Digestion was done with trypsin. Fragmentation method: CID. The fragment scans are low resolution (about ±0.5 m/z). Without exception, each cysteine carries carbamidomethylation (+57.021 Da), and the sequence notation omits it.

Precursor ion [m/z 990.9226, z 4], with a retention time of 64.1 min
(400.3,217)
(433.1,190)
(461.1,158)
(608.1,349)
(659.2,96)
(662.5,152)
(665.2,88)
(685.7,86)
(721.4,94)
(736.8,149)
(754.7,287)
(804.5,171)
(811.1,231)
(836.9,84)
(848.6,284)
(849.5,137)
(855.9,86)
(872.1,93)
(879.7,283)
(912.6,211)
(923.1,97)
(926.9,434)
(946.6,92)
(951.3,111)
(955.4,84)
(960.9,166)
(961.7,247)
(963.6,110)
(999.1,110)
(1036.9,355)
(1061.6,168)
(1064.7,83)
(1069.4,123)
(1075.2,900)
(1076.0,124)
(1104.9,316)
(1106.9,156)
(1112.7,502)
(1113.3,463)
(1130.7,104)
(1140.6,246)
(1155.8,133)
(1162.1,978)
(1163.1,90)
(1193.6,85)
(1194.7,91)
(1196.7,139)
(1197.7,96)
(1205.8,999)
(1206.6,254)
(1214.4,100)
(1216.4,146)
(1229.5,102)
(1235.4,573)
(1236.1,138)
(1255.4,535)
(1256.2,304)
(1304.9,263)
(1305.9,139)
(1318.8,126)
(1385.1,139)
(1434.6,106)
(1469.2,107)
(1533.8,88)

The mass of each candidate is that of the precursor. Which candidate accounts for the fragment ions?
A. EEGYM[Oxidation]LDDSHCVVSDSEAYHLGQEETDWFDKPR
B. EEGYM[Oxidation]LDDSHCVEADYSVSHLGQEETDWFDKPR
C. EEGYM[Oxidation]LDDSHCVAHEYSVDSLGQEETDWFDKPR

A, which is EEGYM[Oxidation]LDDSHCVVSDSEAYHLGQEETDWFDKPR. b and y ions matched in the spectrum: 24 for A, 18 for B and 19 for C.

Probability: 0.99
What each peak is:
400.3 → y3
461.1 → b4-18
608.1 → b5-18
662.5 → y5
736.8 → y18^3
848.6 → y6
849.5 → y6+i
879.7 → y14^2
951.3 → b8-18
963.6 → y7
1036.9 → y26^3
1064.7 → y8
1075.2 → y27^3
1104.9 → y18^2
1112.7 → y28^3
1162.1 → y19^2
1193.6 → y9
1205.8 → y20^2
1235.4 → y31^3
1255.4 → y21^2
1304.9 → y22^2
1434.6 → b12-18